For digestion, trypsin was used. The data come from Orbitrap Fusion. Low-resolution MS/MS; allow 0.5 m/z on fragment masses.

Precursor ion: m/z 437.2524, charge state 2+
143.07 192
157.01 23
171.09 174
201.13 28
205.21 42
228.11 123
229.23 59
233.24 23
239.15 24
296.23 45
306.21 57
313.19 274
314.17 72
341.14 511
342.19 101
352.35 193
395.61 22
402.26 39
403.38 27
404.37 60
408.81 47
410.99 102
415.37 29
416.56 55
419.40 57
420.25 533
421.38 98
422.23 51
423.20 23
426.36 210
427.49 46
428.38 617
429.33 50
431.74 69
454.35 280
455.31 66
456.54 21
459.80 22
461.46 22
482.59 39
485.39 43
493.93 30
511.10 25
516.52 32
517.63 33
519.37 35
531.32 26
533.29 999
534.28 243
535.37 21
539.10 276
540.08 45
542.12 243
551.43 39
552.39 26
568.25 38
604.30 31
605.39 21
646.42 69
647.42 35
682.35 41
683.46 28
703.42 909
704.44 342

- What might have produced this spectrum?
  GLGLLNMR (0.99)

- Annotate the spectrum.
  533.29	y4
703.42	y6
428.38	parent-H2O++
420.25	y3
341.14	b4
704.44	y6 isotope
454.35	b5
313.19	a4
534.28	y4 isotope
426.36	a5
352.35	y6++
143.07	a2
171.09	b2
228.11	b3
421.38	y3 isotope
646.42	y5
455.31	b5 isotope
306.21	y2
682.35	b7-NH3
647.42	y5 isotope

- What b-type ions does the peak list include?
  b2, b3, b4 and b5.

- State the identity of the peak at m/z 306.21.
  m/z: 306.21 | Ion: y2 | Description: the last 2 residues (MR), charge 1+

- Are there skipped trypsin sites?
  Missed cleavages: none.